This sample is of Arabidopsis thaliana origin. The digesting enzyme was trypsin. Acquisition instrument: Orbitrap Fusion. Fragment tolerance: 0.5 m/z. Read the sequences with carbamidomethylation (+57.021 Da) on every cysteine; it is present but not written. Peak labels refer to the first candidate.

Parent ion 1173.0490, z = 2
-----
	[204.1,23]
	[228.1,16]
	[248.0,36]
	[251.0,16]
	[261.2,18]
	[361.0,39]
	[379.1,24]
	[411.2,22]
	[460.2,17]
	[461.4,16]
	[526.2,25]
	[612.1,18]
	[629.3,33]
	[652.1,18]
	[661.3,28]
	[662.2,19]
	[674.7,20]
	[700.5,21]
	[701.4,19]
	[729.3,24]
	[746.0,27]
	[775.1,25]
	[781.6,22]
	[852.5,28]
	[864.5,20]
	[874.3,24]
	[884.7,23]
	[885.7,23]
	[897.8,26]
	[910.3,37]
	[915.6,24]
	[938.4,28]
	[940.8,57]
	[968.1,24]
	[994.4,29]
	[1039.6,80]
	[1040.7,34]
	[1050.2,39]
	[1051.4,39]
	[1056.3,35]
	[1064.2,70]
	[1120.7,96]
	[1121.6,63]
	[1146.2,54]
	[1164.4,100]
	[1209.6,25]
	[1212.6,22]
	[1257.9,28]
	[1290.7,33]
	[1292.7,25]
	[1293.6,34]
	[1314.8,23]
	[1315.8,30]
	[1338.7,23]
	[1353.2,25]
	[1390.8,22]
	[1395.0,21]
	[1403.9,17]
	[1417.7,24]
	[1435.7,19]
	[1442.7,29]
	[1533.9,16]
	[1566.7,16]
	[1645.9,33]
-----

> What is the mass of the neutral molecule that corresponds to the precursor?
Subtract 1.00728 from the m/z and multiply the result by 2: 2344.083 Da.

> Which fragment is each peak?
379.1 y3 +CLS | 629.3 y5 +YS | 1442.7 y12 | 1050.2 y18++ | 661.3 b6 | 1417.7 b12 | 1645.9 b14 +DL | 1064.2 b18++ | 1120.7 b19++ +L | 700.5 y6 or b12-H2O++ | 1164.4 p-H2O++

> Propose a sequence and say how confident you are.
MDLTAEELKEEKDLAYSCLS
Probability: 0.99